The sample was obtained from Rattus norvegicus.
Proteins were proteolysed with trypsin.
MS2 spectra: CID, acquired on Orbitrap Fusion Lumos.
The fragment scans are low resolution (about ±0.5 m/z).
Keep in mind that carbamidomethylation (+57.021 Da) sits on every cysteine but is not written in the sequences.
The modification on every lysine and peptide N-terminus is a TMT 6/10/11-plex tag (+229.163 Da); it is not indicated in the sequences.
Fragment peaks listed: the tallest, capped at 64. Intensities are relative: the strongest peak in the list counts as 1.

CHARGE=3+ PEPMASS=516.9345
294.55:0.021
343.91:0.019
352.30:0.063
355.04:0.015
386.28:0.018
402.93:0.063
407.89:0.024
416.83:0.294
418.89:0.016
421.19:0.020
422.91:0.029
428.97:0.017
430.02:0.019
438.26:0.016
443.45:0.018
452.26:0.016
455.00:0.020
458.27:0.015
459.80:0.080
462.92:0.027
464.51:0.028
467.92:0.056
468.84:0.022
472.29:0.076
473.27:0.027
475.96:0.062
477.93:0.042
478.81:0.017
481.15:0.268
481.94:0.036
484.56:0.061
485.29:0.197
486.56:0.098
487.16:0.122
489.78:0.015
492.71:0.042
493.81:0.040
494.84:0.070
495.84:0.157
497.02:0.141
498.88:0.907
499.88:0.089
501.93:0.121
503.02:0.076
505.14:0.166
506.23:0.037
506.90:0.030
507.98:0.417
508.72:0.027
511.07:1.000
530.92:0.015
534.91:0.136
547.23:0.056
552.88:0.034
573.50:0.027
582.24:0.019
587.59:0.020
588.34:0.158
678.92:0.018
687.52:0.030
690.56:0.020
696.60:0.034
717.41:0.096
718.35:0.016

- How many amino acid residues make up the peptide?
  11 amino acid residues.

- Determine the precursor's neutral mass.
  That works out to 1547.782 Da: (m/z − 1.00728) × 3.

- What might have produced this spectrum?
  RSDEERPSTSR
Assignment confidence: probable

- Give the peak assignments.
  352.30 -> y6^2, 416.83 -> y7^2, 481.15 -> y8^2, 501.93 -> b6^2, 511.07 -> prec-18^3, 547.23 -> y5, 588.34 -> b3, 717.41 -> b4, 718.35 -> b4 iso1

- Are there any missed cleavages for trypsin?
  Count: 1. Location: after R1.